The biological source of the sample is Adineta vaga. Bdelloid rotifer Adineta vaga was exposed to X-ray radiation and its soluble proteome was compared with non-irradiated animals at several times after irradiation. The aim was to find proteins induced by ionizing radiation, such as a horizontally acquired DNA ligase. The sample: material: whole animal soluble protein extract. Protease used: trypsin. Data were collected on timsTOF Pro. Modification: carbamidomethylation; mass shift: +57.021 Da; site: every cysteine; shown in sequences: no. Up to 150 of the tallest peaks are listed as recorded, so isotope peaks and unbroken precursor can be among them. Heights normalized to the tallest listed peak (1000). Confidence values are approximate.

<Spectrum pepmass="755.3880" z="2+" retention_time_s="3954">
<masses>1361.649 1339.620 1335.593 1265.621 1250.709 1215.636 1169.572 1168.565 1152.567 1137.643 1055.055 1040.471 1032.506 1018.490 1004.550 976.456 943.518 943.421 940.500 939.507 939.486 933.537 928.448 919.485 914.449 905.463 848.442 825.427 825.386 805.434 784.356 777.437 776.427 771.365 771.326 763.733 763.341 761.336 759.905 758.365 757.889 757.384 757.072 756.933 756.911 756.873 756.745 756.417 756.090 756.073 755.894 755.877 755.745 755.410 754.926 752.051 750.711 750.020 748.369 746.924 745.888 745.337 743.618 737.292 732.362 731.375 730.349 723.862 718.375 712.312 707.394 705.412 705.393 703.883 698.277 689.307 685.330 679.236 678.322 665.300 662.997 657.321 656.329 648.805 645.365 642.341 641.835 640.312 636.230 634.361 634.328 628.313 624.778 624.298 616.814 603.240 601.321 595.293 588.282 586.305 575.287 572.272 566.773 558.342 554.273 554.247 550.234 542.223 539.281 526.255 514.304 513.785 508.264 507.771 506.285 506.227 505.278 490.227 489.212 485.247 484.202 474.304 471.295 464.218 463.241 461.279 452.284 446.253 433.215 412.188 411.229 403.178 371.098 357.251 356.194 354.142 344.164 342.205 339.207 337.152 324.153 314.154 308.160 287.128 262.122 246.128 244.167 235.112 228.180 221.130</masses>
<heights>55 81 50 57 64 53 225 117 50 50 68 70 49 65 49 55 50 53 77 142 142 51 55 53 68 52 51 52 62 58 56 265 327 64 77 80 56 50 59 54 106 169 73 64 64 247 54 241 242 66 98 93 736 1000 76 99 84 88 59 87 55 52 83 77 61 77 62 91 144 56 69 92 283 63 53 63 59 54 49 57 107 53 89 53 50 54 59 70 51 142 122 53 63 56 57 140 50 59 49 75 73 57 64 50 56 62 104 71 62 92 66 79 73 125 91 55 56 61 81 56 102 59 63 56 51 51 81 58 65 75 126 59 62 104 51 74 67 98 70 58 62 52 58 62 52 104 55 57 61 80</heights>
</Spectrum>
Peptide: LDLNDYAAYNLPK (99%)
Modifications: none
Chemical formula: C69H104N16O22
Precursor error: +6.8 ppm
Backbone bonds with an ion: 8 of 12
Precursor neutral mass: 1508.761 Da
Matched peaks:
- y2, 244.167
- y3, 357.251
- y4, 471.295
- y5, 634.361
- y6, 705.393
- y7, 776.427
- y8, 939.486
- y10, 1168.565
- b3, 342.205
- b5-NH3, 554.247
- y7+i, 777.437